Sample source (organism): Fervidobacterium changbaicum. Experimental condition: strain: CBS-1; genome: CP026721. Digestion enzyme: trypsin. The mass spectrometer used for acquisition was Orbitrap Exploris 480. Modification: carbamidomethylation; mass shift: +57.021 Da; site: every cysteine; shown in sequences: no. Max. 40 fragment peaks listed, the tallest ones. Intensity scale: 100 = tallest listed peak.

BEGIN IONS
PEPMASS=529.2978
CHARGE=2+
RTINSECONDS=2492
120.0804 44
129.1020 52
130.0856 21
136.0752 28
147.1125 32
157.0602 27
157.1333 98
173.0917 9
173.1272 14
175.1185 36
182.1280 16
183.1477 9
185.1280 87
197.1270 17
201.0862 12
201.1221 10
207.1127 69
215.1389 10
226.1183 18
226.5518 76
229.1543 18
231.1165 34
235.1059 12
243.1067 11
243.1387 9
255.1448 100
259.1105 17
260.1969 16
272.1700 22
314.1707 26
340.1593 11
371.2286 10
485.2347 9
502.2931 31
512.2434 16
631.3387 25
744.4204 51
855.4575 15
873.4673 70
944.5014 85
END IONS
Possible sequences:
1. IAELENQLK [very strong]
Mods: none; Elemental formula: C46H80N12O16; Monoisotopic mass: 1056.5815 Da; Precursor mass error: -0.5 ppm; Matched intensity: 52%; Cleavages seen: 7 of 8; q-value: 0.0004; Taxon: Fervidobacterium changbaicum; Observed mass: 1056.581 Da; Order not shown by the fragments: N6-Q7
Ions assigned:
- y1-H2O, 129.1020
- y1-NH3, 130.0856
- y1, 147.1125
- a2, 157.1333
- int AE-CO, 173.0917
- b2, 185.1280
- int AE, 201.0862
- int NQ, 243.1067
- y4-NH3++, 243.1387
- y2, 260.1969
- b3, 314.1707
- y3-NH3, 371.2286
- int LENQ, 485.2347
- y4, 502.2931
- y5, 631.3387
- y6, 744.4204
- y7-H2O, 855.4575
- y7, 873.4673
- y8, 944.5014